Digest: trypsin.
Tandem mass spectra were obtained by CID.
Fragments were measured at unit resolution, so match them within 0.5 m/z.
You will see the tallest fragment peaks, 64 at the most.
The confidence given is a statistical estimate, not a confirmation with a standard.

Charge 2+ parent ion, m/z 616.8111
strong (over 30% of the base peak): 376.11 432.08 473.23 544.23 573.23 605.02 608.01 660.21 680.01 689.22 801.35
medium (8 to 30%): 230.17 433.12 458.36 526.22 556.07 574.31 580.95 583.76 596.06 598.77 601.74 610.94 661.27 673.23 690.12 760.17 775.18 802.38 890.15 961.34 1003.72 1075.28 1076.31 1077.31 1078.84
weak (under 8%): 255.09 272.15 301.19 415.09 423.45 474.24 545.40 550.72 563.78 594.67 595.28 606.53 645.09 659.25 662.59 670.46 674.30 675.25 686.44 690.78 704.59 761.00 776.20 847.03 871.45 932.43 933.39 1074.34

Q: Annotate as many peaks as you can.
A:
255.09,y2-17
272.15,y2
415.09,y3-17
432.08,y3
433.12,y3+i
458.36,b2
573.23,b3
574.31,b3+i
608.01,precursor-18^2
660.21,y5
661.27,y5+i
686.44,b4
775.18,y6
776.20,y6+i
801.35,b5
802.38,b5+i
890.15,y7
961.34,b6

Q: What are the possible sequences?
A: [TMT6plex]-LDDLDC[Carbamidomethyl]PR (secure)

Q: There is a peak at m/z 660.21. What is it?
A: The peak at m/z 660.21 is the ion y5, which here means the last 5 residues (LDCPR), charge 1+.

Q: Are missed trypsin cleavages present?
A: Count: 0.